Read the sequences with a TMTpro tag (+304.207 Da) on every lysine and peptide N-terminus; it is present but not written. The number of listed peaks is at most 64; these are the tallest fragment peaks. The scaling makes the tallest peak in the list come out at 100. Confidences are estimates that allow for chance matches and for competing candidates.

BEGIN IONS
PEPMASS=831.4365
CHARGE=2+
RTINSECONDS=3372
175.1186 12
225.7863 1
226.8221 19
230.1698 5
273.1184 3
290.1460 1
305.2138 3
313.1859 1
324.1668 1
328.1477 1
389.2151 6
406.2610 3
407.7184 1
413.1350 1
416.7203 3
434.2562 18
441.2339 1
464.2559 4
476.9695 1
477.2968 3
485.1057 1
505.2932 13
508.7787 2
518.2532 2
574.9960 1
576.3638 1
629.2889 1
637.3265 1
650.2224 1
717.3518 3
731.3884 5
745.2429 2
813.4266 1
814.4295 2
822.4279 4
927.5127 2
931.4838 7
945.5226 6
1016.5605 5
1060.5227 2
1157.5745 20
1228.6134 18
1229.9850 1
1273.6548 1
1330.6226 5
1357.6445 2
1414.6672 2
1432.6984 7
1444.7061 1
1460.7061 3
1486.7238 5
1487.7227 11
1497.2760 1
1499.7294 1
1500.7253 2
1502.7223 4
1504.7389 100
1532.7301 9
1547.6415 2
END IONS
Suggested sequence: EAPQ[Deamidated]TLAQEVDR
Assignment confidence: 0.99
Could also be: none in contention
PTMs: deamidation on Q4; Error: -0.5 ppm; Matched intensity: 41%; Bonds covered: 10 of 11; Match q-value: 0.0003
What each peak is:
- 175.1186: y1
- 290.1460: y2
- 389.2151: y3
- 518.2532: y4
- 717.3518: y6
- 931.4838: y8
- 1060.5227: y9
- 1157.5745: y10
- 1228.6134: y11
- 434.2562: b1
- 505.2932: b2
- 731.3884: b4
- 945.5226: b6
- 1016.5605: b7
- 1273.6548: b9
- 273.1184: y2-17
- 629.2889: y5-17
- 814.4295: b5-18
- 927.5127: b6-18
- 406.2610: a1
- 477.2968: a2
- 822.4279: precursor-18^2+
- 313.1859: int LAQ
- 328.1477: int PQ[Deamidated]T
- 441.2339: int PQ[Deamidated]TL
- 305.2138: intact tag

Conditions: Protease: trypsin. The instrument used was Orbitrap Fusion Lumos.